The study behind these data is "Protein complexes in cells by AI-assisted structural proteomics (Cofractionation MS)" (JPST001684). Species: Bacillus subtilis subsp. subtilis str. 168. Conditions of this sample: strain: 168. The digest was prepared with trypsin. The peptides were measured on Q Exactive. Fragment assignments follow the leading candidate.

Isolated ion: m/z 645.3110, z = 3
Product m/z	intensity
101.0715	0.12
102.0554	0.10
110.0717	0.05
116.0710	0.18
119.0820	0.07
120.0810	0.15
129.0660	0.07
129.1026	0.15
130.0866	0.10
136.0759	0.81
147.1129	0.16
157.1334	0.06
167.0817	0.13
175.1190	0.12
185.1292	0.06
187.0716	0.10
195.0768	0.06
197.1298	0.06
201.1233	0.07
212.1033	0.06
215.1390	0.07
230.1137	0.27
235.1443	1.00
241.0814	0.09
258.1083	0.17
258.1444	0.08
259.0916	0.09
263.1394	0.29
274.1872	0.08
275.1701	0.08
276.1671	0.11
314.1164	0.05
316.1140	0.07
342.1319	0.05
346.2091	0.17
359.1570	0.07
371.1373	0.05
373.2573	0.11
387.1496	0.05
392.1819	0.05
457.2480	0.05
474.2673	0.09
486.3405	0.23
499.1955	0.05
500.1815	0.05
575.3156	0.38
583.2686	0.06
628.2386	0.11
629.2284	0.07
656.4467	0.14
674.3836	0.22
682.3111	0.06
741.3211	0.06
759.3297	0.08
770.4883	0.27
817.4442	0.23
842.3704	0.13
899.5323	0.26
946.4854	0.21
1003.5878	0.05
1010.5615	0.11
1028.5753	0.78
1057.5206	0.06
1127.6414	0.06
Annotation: 147.1129 = y1 +K; 275.1701 = y2 +Q; 346.2091 = y3 +A; 474.2673 = y4 +Q; 575.3156 = y5 +T; 674.3836 = y6 +V; 817.4442 = y7 +E[+14.0157]; 946.4854 = y8 +E; 759.3297 = b7; 129.1026 = y1-18; 130.0866 = y1-17; 258.1444 = y2-17; 1057.5206 = y9-17; 314.1164 = b3-17; 371.1373 = b4-17; 499.1955 = b5-18; 500.1815 = b5-17; 628.2386 = b6-18; 629.2284 = b6-17; 741.3211 = b7-18; 842.3704 = b8-18; 101.0715 = a1; 258.1083 = int AGE; 316.1140 = int GEE; 359.1570 = int TQE; 387.1496 = int AGEE; 102.0554 = imm(E)
Ranked matches:
* QMAGEEITQEE[+14.0157]VTQAQK	0.85
Precursor error: +0.7 ppm | Backbone bonds with an ion: 9 of 16 | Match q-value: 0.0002 | Residues whose order the peaks leave open: Q1-I7, T8-Q9